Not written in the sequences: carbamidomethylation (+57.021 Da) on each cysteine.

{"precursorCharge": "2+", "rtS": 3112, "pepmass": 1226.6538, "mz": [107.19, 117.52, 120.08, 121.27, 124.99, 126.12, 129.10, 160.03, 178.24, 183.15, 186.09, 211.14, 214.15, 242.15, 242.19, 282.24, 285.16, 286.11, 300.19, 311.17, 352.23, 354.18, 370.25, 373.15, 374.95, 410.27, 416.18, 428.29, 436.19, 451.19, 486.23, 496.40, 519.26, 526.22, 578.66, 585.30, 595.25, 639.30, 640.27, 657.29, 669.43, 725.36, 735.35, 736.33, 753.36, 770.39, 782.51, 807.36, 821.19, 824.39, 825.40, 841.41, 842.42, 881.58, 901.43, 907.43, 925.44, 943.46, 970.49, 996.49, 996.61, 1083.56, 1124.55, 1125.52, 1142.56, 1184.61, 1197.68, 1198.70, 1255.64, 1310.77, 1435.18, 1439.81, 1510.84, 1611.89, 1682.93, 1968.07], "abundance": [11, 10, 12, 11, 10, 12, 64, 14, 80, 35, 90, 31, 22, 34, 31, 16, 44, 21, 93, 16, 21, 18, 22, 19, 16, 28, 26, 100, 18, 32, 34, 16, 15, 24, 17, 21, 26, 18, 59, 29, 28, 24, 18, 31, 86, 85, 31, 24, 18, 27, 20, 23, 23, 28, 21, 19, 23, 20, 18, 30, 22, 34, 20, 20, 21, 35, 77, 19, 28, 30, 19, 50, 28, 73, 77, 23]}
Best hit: ANVSNGNIATAEISNDVLQLKPLA (0.99)
PTMs: none; Molecular formula: C105H178N30O37; Monoisotopic mass: 2451.2969 Da; Neutral mass: 2451.293 Da; Termini: one end was not made by the enzyme; Order not shown by the fragments: A1-N2, S4-N5, G6-N7, S14-N15, Q19-L20, P22-A24
Fragment assignments:
ion	m/z
y3 +PLA	300.19
y4 +K	428.29
y6 +QL	669.43
y7 +L	782.51
y8 +V	881.58
y9 +D	996.61
y11 +SN	1197.68
y12 +I	1310.77
y13 +E	1439.81
y14 +A	1510.84
y15 +T	1611.89
y16 +A	1682.93
b2 +AN	186.09
b3 +V	285.16
b5 +SN	486.23
b7 +GN	657.29
b9 +IA	841.41
y4-H2O	410.27
b4-H2O	354.18
b6-NH3	526.22
b7-NH3	640.27
b8-NH3	753.36
b9-NH3	824.39
b10-NH3	925.44
b12-NH3	1125.52
internal PL-CO	183.15
internal PL	211.14
internal LQ-CO	214.15
internal LQ	242.15
internal LK	242.19
internal NGN	286.11
internal QLK	370.25
internal SNGN	373.15
internal SNDV	416.18
b9 M+1	842.42

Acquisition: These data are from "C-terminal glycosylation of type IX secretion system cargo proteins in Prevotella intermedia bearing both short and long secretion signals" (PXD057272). The biological material was derived from Prevotella intermedia ATCC 25611 = DSM 20706. The proteins underwent trypsin digestion. Peptides were fragmented with HCD and the spectra were recorded on Orbitrap Fusion Lumos.